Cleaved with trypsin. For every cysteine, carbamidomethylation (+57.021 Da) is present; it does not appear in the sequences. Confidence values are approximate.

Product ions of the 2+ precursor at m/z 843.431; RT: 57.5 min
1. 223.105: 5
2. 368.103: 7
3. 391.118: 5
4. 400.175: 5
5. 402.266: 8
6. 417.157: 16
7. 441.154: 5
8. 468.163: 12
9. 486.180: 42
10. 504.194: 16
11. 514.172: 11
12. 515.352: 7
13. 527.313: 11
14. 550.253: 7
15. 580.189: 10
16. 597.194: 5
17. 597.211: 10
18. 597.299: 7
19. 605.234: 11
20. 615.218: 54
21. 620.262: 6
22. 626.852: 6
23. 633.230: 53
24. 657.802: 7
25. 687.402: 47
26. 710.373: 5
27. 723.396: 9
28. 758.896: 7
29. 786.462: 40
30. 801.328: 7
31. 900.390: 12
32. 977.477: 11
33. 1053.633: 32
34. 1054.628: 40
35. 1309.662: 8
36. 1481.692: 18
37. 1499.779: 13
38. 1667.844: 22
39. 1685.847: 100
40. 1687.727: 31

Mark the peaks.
{"402.266": "y4", "417.157": "b4", "486.180": "b5-H2O", "504.194": "b5", "515.352": "y5", "527.313": "y11(2+)", "605.234": "a6", "615.218": "b6-H2O", "626.852": "y13-NH3(2+)", "633.230": "b6", "687.402": "y7", "786.462": "y8", "801.328": "b8", "900.390": "b9", "1053.633": "y11", "1054.628": "y11 isotope", "1499.779": "y15", "1685.847": "parent"}

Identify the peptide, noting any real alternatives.
#1 GEETSEPAVVGDLAALK (confident, 99%)

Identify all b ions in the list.
b4, b5, b6, b8 and b9.

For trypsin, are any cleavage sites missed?
It has none.